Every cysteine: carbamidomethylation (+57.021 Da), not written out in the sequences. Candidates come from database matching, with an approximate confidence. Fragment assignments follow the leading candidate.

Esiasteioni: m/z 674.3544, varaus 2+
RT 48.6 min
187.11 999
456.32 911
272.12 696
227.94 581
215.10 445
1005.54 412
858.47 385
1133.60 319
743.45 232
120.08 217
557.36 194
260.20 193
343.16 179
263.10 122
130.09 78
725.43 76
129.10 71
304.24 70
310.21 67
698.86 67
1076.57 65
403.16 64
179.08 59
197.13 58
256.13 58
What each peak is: 120.08 = imm F, 129.10 = y1-H2O, 130.09 = y1-NH3, 187.11 = a2, 197.13 = internal-PV, 215.10 = b2, 260.20 = y2, 263.10 = internal-FD, 272.12 = b3, 343.16 = b4, 403.16 = internal-DWT, 456.32 = y4, 557.36 = y5, 725.43 = y6-H2O, 743.45 = y6, 858.47 = y7, 1005.54 = y8, 1076.57 = y9, 1133.60 = y10
Putative peptide: DVGAFDWTPVLK
Estimated probability: 99%
Competing matches: n/a
Monoisotopic mass: 1346.6871 Da; Backbone bonds with an ion: 8 of 11; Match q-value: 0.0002; Species: Heterocephalus glaber; Precursor neutral mass: 1346.694 Da

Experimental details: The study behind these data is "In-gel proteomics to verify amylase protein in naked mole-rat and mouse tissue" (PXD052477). Species in the dataset: Mus musculus and Heterocephalus glaber. Sample conditions: extract: in-gel tryptic digest. Enzymatic digestion was performed using trypsin. The instrument was Orbitrap Exploris 480, and the fragmentation method was HCD.